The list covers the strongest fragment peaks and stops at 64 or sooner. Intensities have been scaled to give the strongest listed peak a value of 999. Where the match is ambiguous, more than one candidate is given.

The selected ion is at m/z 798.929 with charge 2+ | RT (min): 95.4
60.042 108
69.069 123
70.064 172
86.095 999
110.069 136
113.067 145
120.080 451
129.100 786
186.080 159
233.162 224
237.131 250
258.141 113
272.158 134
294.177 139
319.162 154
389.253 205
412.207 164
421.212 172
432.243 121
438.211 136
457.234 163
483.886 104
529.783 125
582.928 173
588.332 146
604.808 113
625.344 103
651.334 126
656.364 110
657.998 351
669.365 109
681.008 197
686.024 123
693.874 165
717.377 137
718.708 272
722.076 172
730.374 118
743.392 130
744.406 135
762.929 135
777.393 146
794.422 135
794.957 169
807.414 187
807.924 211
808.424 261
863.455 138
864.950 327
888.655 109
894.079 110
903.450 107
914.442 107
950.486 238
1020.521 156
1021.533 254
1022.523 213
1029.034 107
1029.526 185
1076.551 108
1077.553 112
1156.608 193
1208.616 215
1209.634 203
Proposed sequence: LFKPFDELVVDFK
Match confidence: 60%
Other possibilities: none found
Measured neutral mass: 1595.843 Da
Annotated peaks: 86.095 = imm L/I; 129.100 = y1-H2O; 120.080 = imm F; 233.162 = a2; 1208.616 = y10; 389.253 = b3; 70.064 = imm P; 294.177 = y2; 717.377 = b12-NH3^2+; 604.808 = y10^2+

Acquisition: Taxon: Morus alba. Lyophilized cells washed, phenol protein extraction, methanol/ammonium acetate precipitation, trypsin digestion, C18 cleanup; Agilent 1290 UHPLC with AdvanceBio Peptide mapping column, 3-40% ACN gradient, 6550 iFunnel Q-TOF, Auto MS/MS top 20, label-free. Sample details: material: suspension culture cells; extract: total protein, phenol extraction, tryptic digest. Proteins were subjected to digestion with trypsin. Mass spectrometer: 6550 iFunnel Q-TOF LC/MS. Fragmentation method: CID.